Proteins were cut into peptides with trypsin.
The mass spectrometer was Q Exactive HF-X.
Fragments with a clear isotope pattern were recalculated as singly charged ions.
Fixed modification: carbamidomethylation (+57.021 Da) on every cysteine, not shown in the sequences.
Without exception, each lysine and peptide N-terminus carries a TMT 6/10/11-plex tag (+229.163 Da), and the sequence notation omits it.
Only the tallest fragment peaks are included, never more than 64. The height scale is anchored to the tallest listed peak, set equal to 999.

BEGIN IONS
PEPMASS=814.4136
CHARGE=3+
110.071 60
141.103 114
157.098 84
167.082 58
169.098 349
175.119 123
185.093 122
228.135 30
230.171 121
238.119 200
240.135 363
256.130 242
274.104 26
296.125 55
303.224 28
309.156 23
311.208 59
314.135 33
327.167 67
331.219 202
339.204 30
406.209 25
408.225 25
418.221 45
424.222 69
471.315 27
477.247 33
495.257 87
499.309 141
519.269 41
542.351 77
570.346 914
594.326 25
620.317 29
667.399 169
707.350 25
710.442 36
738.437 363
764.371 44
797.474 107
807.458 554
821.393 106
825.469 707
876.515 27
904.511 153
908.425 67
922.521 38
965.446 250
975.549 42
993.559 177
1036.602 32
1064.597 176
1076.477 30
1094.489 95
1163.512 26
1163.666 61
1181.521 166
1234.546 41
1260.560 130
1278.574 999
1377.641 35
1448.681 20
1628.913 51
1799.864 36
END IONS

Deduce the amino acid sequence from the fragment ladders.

The 3+ precursor ion, m/z 814.4136, has neutral mass 2440.219 Da.

Take water plus a proton (19.018) as the start and read the y series from the C-terminus:
y1 175.119: +156.101 = R
y3 418.221: +243.102 = a gap, perhaps D + Q, or E + N, or G + W
y4 519.269: +101.048 = T
y5 620.317: +101.048 = T
y6 707.350: +87.033 = S
y7 764.371: +57.021 = G
y8 821.393: +57.022 = G
y9 908.425: +87.032 = S
y10 965.446: +57.021 = G
y11 1094.489: +129.043 = E
y12 1181.521: +87.032 = S
y13 1278.574: +97.053 = P
y14 1377.641: +99.067 = V
y15 1448.681: +71.040 = A
From the final y ion to the whole peptide (MH+): 992.55 = unidentified residues

b series, reading in from the N-terminus, initial value a proton (1.007):
b1 331.219: +330.212 = T with the terminal +229.16
b3 499.309: +168.090 = a gap, perhaps A + P
b4 570.346: +71.037 = A
b5 667.399: +97.053 = P
b6 738.437: +71.038 = A
b7 825.469: +87.032 = S
b8 922.521: +97.052 = P
b9 993.559: +71.038 = A
b10 1064.597: +71.038 = A
b11 1163.666: +99.069 = V

What the steps support is T[168.090]APASPAAVPSEGSGGSTT[243.102]R; they leave the rest open.

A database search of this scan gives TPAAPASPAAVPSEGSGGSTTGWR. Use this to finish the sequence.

168.090 Da is PA, whose residues add up to 168.090.
243.102 Da is GW, whose residues add up to 243.101.
Calculated mass 2440.219 Da; observed 2440.219 Da.

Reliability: secure
Assigned peaks: int(PA-CO) 141.103, int(SP-CO) 157.098, int(SP-H2O) 167.082, int(PA) 169.098, y1 175.119, int(SP) 185.093, cleaved tag 230.171, int(PAS-H2O) 238.119, int(PAA) 240.135, int(PAS) 256.130, int(SEG) 274.104, int(PSE-H2O) 296.125, a1 303.224, int(PSE) 314.135, int(APAS) 327.167, b1 331.219, int(PAAV) 339.204, int(PAAPA) 408.225, y3 418.221, int(PASPA) 424.222, a3 471.315, int(PAAPAS) 495.257, b3 499.309, y4 519.269, a4 542.351, b4 570.346, y5 620.317, b5 667.399, y6 707.350, a6 710.442, b6 738.437, y7 764.371, a7 797.474, b7-H2O 807.458, y8 821.393, b7 825.469, b8-H2O 904.511, y9 908.425, b8 922.521, y10 965.446, b9-H2O 975.549, b9 993.559, a10 1036.602, b10 1064.597, y11-H2O 1076.477, y11 1094.489, y12-H2O 1163.512, b11 1163.666, y12 1181.521, y13-H2O 1260.560, y13 1278.574, y14 1377.641, y15 1448.681